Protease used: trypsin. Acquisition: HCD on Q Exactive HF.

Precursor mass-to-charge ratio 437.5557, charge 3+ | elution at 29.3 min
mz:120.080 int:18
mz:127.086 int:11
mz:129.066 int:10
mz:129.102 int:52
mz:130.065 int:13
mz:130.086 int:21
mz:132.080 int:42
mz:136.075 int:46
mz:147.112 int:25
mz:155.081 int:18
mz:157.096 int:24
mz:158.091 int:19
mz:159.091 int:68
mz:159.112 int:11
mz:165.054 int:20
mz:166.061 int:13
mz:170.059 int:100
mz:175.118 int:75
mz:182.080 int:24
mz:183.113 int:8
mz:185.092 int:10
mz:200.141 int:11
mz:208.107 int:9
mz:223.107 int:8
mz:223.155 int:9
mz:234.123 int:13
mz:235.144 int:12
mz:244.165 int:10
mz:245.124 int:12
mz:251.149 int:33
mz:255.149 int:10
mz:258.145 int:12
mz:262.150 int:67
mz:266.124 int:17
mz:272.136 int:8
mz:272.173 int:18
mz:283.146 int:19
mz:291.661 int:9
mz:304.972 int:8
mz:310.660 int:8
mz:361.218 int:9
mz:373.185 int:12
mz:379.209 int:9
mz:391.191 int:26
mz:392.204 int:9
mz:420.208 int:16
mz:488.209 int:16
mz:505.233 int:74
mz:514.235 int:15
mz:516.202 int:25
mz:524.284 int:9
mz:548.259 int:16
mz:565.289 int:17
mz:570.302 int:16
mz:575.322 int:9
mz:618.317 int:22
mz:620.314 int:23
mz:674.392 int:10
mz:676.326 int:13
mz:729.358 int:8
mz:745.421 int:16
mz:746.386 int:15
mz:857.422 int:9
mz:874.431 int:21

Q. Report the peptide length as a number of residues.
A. 10 residues long.

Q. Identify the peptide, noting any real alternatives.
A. WLHQQLNESR
Assignment confidence: 0.99

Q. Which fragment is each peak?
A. [(158.091, "y1-NH3"), (159.091, "Imm-W"), (175.118, "y1"), (245.124, "y2-NH3"), (262.150, "y2"), (272.173, "a2"), (283.146, "b4++"), (373.185, "y3-H2O"), (379.209, "internal-LHQ"), (391.191, "y3"), (488.209, "y4-NH3"), (505.233, "y4"), (548.259, "b4-NH3"), (565.289, "b4"), (618.317, "y5"), (874.431, "y7")]

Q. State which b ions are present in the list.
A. b4.

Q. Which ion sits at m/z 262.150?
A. The signal at m/z 262.150 is annotated y2: the last 2 residues (SR), charge 1+.

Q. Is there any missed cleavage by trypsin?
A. Count: 0.

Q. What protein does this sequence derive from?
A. A730008H23Rik protein (Hjurp, Q497U4), residues 10 to 19.